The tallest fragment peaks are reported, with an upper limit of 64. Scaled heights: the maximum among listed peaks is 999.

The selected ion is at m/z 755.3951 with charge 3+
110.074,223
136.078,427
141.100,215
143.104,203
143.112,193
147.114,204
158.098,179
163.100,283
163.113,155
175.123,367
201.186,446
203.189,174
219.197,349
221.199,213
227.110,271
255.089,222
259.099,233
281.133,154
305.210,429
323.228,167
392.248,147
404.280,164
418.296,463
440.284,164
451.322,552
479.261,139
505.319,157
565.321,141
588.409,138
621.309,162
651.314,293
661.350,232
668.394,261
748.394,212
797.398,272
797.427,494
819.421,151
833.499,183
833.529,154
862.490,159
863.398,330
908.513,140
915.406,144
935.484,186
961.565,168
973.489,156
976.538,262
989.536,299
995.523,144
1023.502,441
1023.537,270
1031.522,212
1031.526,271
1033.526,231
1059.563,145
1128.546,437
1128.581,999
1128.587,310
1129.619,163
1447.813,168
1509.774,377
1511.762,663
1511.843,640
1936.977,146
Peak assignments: 136.08 = immonium Y, 305.21 = intact tag, 392.25 = b1, 505.32 = b2, 661.35 = y6, 668.39 = b3, 797.43 = b4, 1023.54 = b6, 1031.53 = y9, 1128.58 = y10
Sequence: [iTRAQ8plex]-SLYEPEIPPC[Carbamidomethyl]LQGTTVR
Probability: 99%
Next best: none in contention
Mods: an iTRAQ 8-plex tag on the N-terminus and carbamidomethylation on C10 | Elemental formula: C93[13C]7H162N25[15N]O31S | Calculated mass: 2263.1825 Da | Error: -8.4 ppm | Intensity explained: 22% | Cleavages seen: 8 of 16 | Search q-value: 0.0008 | Source protein: Pyrophosphate--fructose 6-phosphate 1-phosphotransferase subunit alpha (PFP-ALPHA, A0A445B0R4) | Species: Arachis hypogaea | Residues the ladder does not order: P5-E6, P9-L11, Q12-R17

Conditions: The material is from Arachis hypogaea. The peptides come from proteins digested with trypsin. MS instrument: TripleTOF 5600.